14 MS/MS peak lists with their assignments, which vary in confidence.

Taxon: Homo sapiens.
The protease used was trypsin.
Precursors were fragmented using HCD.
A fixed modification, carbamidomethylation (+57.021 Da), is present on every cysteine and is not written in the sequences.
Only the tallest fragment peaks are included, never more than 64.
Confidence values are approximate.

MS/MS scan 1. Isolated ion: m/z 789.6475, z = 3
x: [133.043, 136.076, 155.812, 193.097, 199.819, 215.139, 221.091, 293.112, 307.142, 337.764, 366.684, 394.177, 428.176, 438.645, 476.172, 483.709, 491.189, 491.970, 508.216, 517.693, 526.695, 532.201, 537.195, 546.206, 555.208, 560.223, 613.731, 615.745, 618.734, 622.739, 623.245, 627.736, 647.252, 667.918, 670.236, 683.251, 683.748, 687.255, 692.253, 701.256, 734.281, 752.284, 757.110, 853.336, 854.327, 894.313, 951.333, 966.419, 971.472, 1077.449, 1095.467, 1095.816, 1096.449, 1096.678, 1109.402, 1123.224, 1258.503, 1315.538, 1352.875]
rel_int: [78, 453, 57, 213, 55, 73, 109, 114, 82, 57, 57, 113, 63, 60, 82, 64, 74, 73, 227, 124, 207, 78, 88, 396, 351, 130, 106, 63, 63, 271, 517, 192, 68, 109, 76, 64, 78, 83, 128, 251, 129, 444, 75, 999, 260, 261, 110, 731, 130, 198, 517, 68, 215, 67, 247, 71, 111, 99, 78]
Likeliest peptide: CQRDSSCGTGYELTEDNSCK [very high, 99%]
Source protein: Fibulin-1 (FBLN1, P23142)
Location: 242-261
Precursor neutral mass: 2365.921 Da
Order not shown by the fragments: C1-D4, C19-K20
Assignments: 133.043 a1, 136.076 imm. Y, 193.097 internal GY-CO, 215.139 internal LT, 221.091 internal GY, 293.112 internal YE, 307.142 y2, 394.177 y3, 428.176 b3-NH3, 476.172 b8^2, 483.709 y8^2, 491.189 y4-NH3, 508.216 y4, 517.693 b9-H2O^2, 526.695 b9^2, 546.206 b10-H2O^2, 555.208 b10^2, 560.223 b4, 623.245 y5, 627.736 b11-H2O^2, 647.252 b5, 692.253 b12-H2O^2, 701.256 b12^2, 734.281 b6, 752.284 y6, 853.336 y7, 894.313 b7, 951.333 b8, 966.419 y8, 1077.449 y9-H2O, 1095.467 y9, 1109.402 b10, 1258.503 y10, 1315.538 y11

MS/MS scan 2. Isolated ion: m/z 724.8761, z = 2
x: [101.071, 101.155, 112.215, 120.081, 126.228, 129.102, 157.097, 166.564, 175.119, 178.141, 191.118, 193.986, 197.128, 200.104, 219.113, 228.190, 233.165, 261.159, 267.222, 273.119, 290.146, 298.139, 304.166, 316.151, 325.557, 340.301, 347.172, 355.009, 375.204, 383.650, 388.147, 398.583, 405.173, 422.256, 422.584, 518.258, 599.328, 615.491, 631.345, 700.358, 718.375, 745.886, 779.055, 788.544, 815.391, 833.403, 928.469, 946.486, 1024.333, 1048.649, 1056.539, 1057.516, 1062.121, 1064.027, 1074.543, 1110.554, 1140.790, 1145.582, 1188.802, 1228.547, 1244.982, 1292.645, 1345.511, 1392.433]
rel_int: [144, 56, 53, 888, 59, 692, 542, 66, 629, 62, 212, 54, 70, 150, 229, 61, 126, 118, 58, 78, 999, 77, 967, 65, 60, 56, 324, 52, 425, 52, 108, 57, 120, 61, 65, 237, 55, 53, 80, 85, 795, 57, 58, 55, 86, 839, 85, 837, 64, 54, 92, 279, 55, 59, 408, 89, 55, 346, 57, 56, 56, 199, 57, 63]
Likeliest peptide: (+43.01)-IFAQLDSIIDDR [very high, 99%]
Source protein: Lambda-crystallin homolog (CRYL1, Q9Y2S2)
Location: 105-116
Precursor neutral mass: 1447.738 Da
Order not shown by the fragments: none
Assignments: 101.071 imm. Q, 120.081 imm. F, 129.102 a1, 157.097 b1, 175.119 y1, 191.118 internal FA-CO, 200.104 internal AQ, 219.113 internal FA, 273.119 y2-NH3, 290.146 y2, 298.139 internal LDS-H2O, 304.166 b2, 316.151 internal LDS, 347.172 internal FAQ, 375.204 b3, 388.147 y3-NH3, 405.173 y3, 518.258 y4, 631.345 y5, 700.358 y6-H2O, 718.375 y6, 815.391 y7-H2O, 833.403 y7, 928.469 y8-H2O, 946.486 y8, 1056.539 y9-H2O, 1057.516 y9-NH3, 1074.543 y9, 1145.582 y10, 1292.645 y11

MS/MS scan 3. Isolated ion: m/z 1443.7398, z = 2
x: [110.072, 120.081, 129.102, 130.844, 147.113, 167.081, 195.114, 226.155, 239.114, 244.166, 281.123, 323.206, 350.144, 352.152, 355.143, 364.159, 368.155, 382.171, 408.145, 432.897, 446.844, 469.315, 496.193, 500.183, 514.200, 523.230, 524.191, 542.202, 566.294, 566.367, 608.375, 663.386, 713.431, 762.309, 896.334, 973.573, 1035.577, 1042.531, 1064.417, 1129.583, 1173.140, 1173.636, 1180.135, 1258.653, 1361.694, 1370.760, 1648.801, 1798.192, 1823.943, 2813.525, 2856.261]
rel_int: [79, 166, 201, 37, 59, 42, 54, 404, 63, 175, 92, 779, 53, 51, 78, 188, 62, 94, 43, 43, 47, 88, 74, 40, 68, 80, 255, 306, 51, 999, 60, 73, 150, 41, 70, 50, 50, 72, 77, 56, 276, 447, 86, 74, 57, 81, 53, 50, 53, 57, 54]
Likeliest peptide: (+42.01)-THTCPPCPAPELLGGPSVFLFPPKPK [high, 90%]
Precursor neutral mass: 2885.465 Da
Order not shown by the fragments: T1-H2, P5-C7, P8-A9, P10-L13, G14-V18, F19-L20, P23-K24
Assignments: 110.072 imm. H, 120.081 imm. F, 129.102 y1-H2O, 147.113 y1, 226.155 y2-H2O, 239.114 internal HT, 244.166 y2, 281.123 b2, 323.206 internal PPK, 355.143 internal CPP, 364.159 b3-H2O, 382.171 b3, 469.315 y4, 496.193 internal HTCP, 523.230 internal PPCPA, 524.191 b4-H2O, 542.202 b4, 566.367 y5, 713.431 y6, 896.334 b7, 973.573 y8, 1064.417 b9, 1173.140 y22^2, 1173.636 y22^2 iso1, 1361.694 b25-H2O^2, 1370.760 y13

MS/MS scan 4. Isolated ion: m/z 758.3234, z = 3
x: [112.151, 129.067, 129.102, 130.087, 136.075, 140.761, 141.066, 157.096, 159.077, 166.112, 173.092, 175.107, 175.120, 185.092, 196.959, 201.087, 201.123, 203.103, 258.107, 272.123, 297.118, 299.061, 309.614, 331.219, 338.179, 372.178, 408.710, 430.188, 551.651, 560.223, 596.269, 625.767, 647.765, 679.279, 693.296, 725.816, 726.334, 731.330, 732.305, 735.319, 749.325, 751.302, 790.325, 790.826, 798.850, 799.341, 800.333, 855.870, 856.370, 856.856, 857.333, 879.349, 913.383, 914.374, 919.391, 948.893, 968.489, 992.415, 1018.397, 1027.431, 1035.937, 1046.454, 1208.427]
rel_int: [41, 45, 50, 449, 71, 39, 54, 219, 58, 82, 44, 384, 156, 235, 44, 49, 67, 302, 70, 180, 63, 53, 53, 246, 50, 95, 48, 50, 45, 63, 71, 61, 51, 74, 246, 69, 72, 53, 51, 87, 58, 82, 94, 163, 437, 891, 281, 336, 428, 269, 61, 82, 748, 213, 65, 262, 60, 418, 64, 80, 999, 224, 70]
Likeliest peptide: TTSSAN(+0.98)NPNLMYQDECDRR [low, 45%]; TTSSANNPN(+0.98)LMYQDECDRR [very low, 35%]; TTSSANN(+0.98)PNLMYQDECDRR [very low, 15%]
Source protein: Probable ATP-dependent RNA helicase DDX17 (DDX17, Q92841)
Location: 569-587
Precursor neutral mass: 2271.948 Da
Assignments (best match): 136.075 imm. Y, 141.066 internal SA-H2O, 159.077 internal SA, 166.112 y2^2, 175.107 a2, 175.120 y1, 185.092 b2-H2O, 203.103 b2, 272.123 b3-H2O, 331.219 y2, 430.188 b5-H2O, 693.296 y10^2, 735.319 y5, 790.325 y12-NH3^2, 790.826 y12-NH3^2 iso1, 798.850 y12^2, 855.870 y13^2, 856.370 y13^2 iso1, 913.383 y14^2, 948.893 y15^2, 992.415 y16^2, 1027.431 y17-NH3^2, 1035.937 y17^2

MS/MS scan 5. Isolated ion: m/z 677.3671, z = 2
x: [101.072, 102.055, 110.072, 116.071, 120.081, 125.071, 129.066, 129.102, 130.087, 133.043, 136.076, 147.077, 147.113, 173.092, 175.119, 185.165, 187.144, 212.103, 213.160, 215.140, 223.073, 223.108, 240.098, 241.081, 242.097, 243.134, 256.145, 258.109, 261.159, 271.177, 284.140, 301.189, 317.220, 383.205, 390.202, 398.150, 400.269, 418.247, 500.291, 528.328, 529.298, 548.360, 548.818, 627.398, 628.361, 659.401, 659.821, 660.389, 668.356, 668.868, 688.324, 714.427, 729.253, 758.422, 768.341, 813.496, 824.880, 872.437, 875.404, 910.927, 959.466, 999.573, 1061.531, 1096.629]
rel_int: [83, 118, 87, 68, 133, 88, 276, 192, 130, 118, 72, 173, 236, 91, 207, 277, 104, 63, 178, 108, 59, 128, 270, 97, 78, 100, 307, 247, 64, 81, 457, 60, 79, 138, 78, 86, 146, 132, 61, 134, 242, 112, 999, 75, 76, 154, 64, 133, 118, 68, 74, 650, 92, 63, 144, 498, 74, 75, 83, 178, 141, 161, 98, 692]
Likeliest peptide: EQPWVSVQPRK [very high, 99%]
Source protein: Cytoplasmic dynein 1 heavy chain 1 (DYNC1H1, Q14204)
Location: 1348-1358
Precursor neutral mass: 1352.720 Da
Order not shown by the fragments: E1-Q2, P9-R10
Assignments: 101.072 imm. Q, 102.055 a1, 129.102 y1-H2O, 130.087 y1-NH3, 147.113 y1, 240.098 b2-H2O, 241.081 b2-NH3, 256.145 internal PW-CO, 258.109 b2, 284.140 internal PW, 400.269 y3, 500.291 y8^2, 528.328 y4, 548.818 y9^2, 627.398 y5, 714.427 y6, 813.496 y7, 999.573 y8, 1096.629 y9

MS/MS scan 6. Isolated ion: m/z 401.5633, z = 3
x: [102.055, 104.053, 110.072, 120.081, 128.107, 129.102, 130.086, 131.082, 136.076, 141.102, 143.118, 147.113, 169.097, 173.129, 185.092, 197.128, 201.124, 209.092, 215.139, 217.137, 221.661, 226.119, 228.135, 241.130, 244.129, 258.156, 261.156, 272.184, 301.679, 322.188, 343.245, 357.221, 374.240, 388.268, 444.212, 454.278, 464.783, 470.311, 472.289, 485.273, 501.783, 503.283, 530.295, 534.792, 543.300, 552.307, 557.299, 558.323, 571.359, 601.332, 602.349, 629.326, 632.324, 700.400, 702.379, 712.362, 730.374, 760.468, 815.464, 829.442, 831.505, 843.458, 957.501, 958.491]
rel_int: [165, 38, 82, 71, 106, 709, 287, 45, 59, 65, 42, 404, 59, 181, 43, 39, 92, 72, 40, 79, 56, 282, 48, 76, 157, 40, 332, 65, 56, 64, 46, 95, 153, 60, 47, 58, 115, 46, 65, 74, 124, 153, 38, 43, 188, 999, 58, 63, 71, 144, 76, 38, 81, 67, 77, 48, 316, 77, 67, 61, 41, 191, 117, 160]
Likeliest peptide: VTRLTEELNK [very high, 99%]
Source protein: Early endosome antigen 1 (EEA1, Q15075)
Location: 193-202
Precursor neutral mass: 1201.668 Da
Order not shown by the fragments: none
Assignments: 102.055 imm. E, 129.102 y1-H2O, 130.086 y1-NH3, 131.082 y2^2, 147.113 y1, 173.129 a2, 197.128 internal LT-H2O, 201.124 b2, 215.139 internal LT, 228.135 internal LN, 244.129 y2-NH3, 258.156 internal TR, 261.156 y2, 357.221 b3, 374.240 y3, 470.311 b4, 472.289 internal TRLT, 485.273 y4-H2O, 501.783 y8^2, 503.283 y4, 543.300 y9-H2O^2, 552.307 y9^2, 571.359 b5, 632.324 y5, 700.400 b6, 829.442 b7

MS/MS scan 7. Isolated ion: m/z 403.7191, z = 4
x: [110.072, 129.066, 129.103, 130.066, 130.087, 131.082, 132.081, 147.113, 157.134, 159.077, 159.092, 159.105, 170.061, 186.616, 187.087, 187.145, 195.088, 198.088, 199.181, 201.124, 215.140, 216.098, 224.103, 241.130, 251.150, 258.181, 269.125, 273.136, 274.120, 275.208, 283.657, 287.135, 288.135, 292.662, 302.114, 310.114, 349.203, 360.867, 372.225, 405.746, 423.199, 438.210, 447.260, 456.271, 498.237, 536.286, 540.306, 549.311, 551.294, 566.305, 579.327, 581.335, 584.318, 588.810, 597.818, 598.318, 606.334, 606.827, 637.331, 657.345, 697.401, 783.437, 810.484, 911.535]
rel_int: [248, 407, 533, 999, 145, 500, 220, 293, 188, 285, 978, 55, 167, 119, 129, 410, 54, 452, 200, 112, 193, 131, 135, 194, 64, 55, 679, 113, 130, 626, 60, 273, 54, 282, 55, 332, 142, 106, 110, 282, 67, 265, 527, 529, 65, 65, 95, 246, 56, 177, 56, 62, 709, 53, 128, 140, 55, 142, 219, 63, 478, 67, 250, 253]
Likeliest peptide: GASAIN(+0.98)WTLIHGDKK [very high, 99%]
Source protein: Cytosolic 10-formyltetrahydrofolate dehydrogenase (ALDH1L1, O75891)
Location: 115-129
Precursor neutral mass: 1610.847 Da
Order not shown by the fragments: G1-A2, G12-D13
Assignments: 110.072 imm. H, 129.066 b2, 129.103 y1-H2O, 130.087 y1-NH3, 131.082 internal AS-CO, 147.113 y1, 159.077 internal AS, 159.092 imm. W, 186.616 y3-H2O^2, 187.145 internal TL-CO, 195.088 internal HG, 198.088 b3-H2O, 215.140 internal TL, 216.098 b3, 251.150 internal IH, 258.181 y2-NH3, 269.125 b4-H2O, 274.120 internal N(+0.98)W-CO, 275.208 y2, 283.657 y5-H2O^2, 287.135 b4, 288.135 internal WT, 292.662 y5^2, 302.114 internal N(+0.98)W, 310.114 internal HGD, 349.203 y6^2, 372.225 y3-H2O, 405.746 y7^2, 423.199 internal IHGD, 438.210 internal HGDK, 447.260 y4, 456.271 y8^2, 540.306 y9-H2O^2, 549.311 y9^2, 566.305 y5-H2O, 584.318 y5, 597.818 y10-H2O^2, 598.318 y10-H2O^2 iso1, 606.827 y10^2, 697.401 y6, 810.484 y7, 911.535 y8

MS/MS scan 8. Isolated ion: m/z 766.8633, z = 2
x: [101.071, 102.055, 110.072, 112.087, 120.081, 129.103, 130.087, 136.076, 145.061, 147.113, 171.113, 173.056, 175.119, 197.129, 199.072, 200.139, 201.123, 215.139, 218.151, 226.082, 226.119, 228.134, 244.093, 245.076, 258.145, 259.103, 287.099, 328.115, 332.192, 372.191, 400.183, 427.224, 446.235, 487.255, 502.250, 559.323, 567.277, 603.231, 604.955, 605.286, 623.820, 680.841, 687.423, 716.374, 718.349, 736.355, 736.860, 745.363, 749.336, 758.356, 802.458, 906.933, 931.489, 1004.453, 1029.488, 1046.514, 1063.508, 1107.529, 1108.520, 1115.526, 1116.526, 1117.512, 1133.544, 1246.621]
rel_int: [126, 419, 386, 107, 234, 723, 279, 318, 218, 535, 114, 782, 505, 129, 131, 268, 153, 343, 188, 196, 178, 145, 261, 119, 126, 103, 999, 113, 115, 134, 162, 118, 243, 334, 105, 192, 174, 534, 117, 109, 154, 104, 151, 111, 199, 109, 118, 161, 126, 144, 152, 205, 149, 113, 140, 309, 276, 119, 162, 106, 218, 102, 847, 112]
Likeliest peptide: (+43.01)-ENLSDEDKLNNAK [very high, 99%]
Source protein: Plastin-1 (PLS1, Q14651)
Location: 573-585
Precursor neutral mass: 1531.712 Da
Order not shown by the fragments: E6-D7
Assignments: 102.055 imm. E, 129.103 y1-H2O, 130.087 y1-NH3, 145.061 a1, 147.113 y1, 173.056 b1, 200.139 y2-H2O, 201.123 y2-NH3, 218.151 y2, 228.134 internal NL, 245.076 internal DE, 259.103 a2, 287.099 b2, 332.192 y3, 372.191 a3, 400.183 b3, 446.235 y4, 559.323 y5, 567.277 y10^2, 623.820 y11^2, 680.841 y12^2, 687.423 y6, 758.356 prec-NH3^2, 931.489 y8, 1029.488 y9-NH3, 1046.514 y9, 1115.526 y10-H2O, 1116.526 y10-NH3, 1133.544 y10, 1246.621 y11

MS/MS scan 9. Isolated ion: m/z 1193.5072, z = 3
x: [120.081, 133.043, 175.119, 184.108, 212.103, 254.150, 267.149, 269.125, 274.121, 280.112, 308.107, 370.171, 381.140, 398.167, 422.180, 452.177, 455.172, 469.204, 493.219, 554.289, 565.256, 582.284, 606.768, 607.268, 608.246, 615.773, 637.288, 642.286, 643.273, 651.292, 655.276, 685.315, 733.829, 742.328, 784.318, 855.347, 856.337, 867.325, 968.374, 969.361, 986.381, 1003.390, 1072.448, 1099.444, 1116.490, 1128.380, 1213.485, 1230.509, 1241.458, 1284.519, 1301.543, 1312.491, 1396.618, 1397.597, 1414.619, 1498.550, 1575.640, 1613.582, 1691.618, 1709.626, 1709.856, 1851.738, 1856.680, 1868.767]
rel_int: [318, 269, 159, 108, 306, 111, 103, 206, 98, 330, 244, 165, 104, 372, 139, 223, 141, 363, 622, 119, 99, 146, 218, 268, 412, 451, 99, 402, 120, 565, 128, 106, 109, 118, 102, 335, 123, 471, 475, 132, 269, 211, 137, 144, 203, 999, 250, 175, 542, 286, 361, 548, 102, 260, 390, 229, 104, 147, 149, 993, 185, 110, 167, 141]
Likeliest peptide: QTFTGHESDINAICFFPNGEAICTGSDDASCR as its M+1 isotope [high, 90%]
Source protein: Guanine nucleotide-binding protein G(I)/G(S)/G(T) subunit beta-3 (GNB3, P16520)
Location: 220-251
Precursor neutral mass: 3577.500 Da (M+1 peak)
Order not shown by the fragments: Q1-I10, I13-F16, P17-C23, G25-D27, S30-C31
Assignments: 120.081 imm. F, 133.043 imm. C(cam), 175.119 y1, 212.103 b2-H2O, 269.125 internal PNG, 398.167 internal PNGE, 422.180 y3, 455.172 internal CFF, 469.204 internal PNGEA, 493.219 y4, 582.284 internal PNGEAI, 606.768 b11-H2O^2, 607.268 b11-H2O^2 iso1, 608.246 y5, 615.773 b11^2, 642.286 b12-H2O^2, 651.292 b12^2, 855.347 y16^2, 867.325 y8, 968.374 y9, 986.381 b9-NH3, 1116.490 b10

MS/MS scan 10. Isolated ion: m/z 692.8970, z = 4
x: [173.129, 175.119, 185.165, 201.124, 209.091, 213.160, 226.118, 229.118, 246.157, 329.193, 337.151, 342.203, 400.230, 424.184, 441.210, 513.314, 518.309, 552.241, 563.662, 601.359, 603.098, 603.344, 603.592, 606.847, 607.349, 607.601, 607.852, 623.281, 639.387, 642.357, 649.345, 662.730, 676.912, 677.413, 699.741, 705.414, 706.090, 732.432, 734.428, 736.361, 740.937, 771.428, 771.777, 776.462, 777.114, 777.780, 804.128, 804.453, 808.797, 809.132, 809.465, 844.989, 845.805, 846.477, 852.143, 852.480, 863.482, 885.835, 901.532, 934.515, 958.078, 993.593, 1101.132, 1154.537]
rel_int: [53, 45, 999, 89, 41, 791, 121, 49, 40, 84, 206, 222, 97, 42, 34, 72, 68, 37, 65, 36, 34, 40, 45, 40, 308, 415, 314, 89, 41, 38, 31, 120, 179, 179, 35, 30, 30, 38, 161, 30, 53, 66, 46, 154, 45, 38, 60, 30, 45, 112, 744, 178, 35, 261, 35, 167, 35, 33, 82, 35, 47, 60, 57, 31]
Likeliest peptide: LVEPQSQALLHAQPIISIRVWGVGR as its M+1 isotope [moderate, 65%]; LVEPQ(+0.98)SQALLHAQPIISIRVWGVGR [very low, 20%]
Source protein: Amyloid beta precursor protein binding family B member 1 (APBB1, O00213)
Location: 433-457
Precursor neutral mass: 2767.559 Da (M+1 peak)
Assignments (best match): 173.129 internal IS-CO, 175.119 y1, 185.165 a2, 201.124 internal IS, 213.160 b2, 226.118 internal PQ, 229.118 internal VE, 342.203 b3, 441.210 internal PQSQ, 563.662 y15^3, 601.359 y16^3, 607.349 y22^4, 607.601 y22^4 iso1, 607.852 y22^4 iso2, 662.730 y18^3, 676.912 y12^2, 677.413 y12^2 iso1, 705.414 y19^3, 732.432 y13-NH3^2, 734.428 y20^3, 740.937 y13^2, 776.462 y14^2, 777.114 y21^3, 804.453 b15-H2O^2, 809.465 y22^3, 844.989 y15^2, 852.480 y23^3, 901.532 y16^2, 958.078 y17^2, 993.593 y18^2, 1101.132 y20^2

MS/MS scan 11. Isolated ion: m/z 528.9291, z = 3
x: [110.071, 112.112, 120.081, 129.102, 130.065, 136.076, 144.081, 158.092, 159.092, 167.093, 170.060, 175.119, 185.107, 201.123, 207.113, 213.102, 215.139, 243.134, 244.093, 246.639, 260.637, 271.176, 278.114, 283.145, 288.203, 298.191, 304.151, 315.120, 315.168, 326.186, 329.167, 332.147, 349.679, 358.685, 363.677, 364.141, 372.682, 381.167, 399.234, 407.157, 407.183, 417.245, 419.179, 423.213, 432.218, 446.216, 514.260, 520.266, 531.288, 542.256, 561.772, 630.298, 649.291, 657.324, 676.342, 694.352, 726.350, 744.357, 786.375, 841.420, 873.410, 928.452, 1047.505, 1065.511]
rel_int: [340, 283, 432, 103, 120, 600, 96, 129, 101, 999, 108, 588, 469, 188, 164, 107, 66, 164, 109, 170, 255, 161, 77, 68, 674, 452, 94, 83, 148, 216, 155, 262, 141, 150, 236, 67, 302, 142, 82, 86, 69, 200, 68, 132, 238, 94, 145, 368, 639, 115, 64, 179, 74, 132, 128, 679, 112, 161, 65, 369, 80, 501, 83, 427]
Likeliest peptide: (+43.01)-IWYHTFYNELR [high, 90%]
Source protein: Beta-actin-like protein 2 (ACTBL2, Q562R1)
Location: 86-96
Precursor neutral mass: 1583.765 Da
Order not shown by the fragments: I1-T5
Assignments: 110.071 imm. H, 120.081 imm. F, 129.102 a1, 136.076 imm. Y, 158.092 y1-NH3, 159.092 imm. W, 175.119 y1, 215.139 internal EL-CO, 243.134 internal EL, 244.093 internal NE, 271.176 y2-NH3, 278.114 internal YN, 288.203 y2, 399.234 y3-H2O, 407.157 internal YNE, 417.245 y3, 514.260 y4-NH3, 531.288 y4, 649.291 b9^2, 676.342 y5-H2O, 694.352 y5, 841.420 y6, 873.410 b6-H2O

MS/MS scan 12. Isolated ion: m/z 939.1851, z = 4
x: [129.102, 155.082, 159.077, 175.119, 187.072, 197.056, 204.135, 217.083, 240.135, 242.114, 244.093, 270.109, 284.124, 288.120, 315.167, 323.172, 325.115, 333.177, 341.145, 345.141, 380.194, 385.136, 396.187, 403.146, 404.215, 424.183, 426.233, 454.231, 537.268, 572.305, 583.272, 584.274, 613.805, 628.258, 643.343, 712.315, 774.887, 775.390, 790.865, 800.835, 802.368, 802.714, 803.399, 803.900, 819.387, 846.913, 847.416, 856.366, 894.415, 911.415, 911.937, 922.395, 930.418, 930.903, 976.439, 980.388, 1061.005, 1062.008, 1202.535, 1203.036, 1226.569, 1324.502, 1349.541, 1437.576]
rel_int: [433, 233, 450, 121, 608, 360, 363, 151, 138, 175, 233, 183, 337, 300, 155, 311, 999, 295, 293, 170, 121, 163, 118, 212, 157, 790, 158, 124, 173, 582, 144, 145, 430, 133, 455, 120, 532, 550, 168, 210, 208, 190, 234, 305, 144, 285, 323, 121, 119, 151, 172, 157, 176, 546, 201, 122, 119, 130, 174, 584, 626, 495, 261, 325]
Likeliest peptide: DATDQSGSTEKTQPGEGLEESGPPQPGGKEDAPAAEGK as its M+1 isotope [high, 90%]
Source protein: Glutamate-rich protein 5 (ERICH5, Q6P6B1)
Location: 93-130
Precursor neutral mass: 3752.711 Da (M+1 peak)
Order not shown by the fragments: D1-A2, Q5-E16, G17-E20, P23-Q25, P26-D31, P33-A34, G37-K38
Assignments: 129.102 y1-H2O, 159.077 a2, 187.072 b2, 204.135 y2, 240.135 internal APA, 242.114 internal SGP, 244.093 internal GEG, 270.109 b3-H2O, 284.124 internal PGE, 288.120 b3, 315.167 y3-H2O, 323.172 internal PPQ, 333.177 y3, 341.145 internal PGEG, 345.141 internal TDQ, 380.194 internal GPPQ, 385.136 b4-H2O, 403.146 b4, 404.215 y4, 454.231 internal PGEGL, 572.305 y6, 583.272 internal PGEGLE, 584.274 internal PGEGLE iso1, 613.805 y13^2, 643.343 y7, 774.887 y16^2, 775.390 y16^2 iso1, 803.399 y17^2, 803.900 y17^2 iso1, 846.913 y18^2, 847.416 y18^2 iso1, 1061.005 y22^2

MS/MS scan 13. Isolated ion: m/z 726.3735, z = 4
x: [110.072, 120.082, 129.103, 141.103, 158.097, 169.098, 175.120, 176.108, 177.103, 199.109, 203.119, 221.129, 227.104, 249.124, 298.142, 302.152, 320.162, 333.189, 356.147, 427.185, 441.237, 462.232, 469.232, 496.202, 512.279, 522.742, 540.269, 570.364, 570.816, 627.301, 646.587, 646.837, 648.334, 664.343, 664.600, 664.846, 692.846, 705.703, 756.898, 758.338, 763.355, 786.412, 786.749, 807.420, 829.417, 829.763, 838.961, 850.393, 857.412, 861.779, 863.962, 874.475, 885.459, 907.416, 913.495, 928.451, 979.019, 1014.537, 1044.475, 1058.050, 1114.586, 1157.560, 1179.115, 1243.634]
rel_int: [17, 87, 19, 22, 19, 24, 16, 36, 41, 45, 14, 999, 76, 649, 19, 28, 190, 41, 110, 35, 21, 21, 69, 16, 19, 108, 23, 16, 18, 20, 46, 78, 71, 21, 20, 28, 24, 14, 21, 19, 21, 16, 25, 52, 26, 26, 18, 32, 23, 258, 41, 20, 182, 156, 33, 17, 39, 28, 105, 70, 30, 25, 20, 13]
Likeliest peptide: TFAPEEISAMVLTKM(+15.99)KETAEAYLGKK [high, 90%]
Source protein: Endoplasmic reticulum chaperone BiP (HSPA5, P11021)
Location: 139-164
Precursor neutral mass: 2901.465 Da
Order not shown by the fragments: T1-F2, M15-K26
Assignments: 120.082 imm. F, 221.129 a2, 249.124 b2, 302.152 b3-H2O, 320.162 b3, 462.232 y12^3, 646.587 y23^4, 646.837 y23^4 iso1, 664.343 y24^4, 664.600 y24^4 iso1, 664.846 y24^4 iso2, 692.846 y12^2, 705.703 y19^3, 756.898 y13^2, 786.412 y21^3, 786.749 y21^3 iso1, 807.420 y14^2, 829.417 y22^3, 861.779 y23^3, 863.962 y15^2, 885.459 y24^3, 913.495 y16^2, 979.019 y17^2, 1014.537 y18^2, 1058.050 y19^2, 1114.586 y20^2, 1179.115 y21^2, 1243.634 y22^2

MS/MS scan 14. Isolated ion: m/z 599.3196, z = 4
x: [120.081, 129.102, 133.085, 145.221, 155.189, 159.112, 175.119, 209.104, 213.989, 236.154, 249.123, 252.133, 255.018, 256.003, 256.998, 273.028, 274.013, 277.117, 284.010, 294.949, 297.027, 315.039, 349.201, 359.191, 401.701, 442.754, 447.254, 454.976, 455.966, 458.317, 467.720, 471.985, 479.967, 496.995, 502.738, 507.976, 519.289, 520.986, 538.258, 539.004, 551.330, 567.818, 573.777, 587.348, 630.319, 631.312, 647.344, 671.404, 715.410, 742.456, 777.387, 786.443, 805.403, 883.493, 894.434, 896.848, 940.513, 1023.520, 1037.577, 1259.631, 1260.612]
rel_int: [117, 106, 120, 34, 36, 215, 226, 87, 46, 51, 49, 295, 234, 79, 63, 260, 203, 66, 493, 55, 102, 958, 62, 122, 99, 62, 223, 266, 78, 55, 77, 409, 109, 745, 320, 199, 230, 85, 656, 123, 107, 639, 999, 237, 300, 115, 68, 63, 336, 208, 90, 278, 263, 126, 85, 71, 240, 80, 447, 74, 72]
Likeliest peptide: AHGNTALHMAAALPPGPAQEAIVR as its M+1 isotope [high, 90%]
Source protein: NF-kappa-B inhibitor delta (NFKBID, Q8NI38)
Location: 242-265
Precursor neutral mass: 2393.249 Da (M+1 peak)
Order not shown by the fragments: A1-H2, G3-H8, M9-A10, E20-V23
Assignments: 175.119 y1, 209.104 b2, 252.133 internal PPG, 349.201 y6-H2O^2, 401.701 b8^2, 502.738 b10^2, 519.289 y10^2, 538.258 b11^2, 567.818 y11^2, 573.777 b12^2, 587.348 y5, 630.319 b13^2, 715.410 y6, 786.443 y7, 883.493 y8, 940.513 y9, 1037.577 y10, 1259.631 b13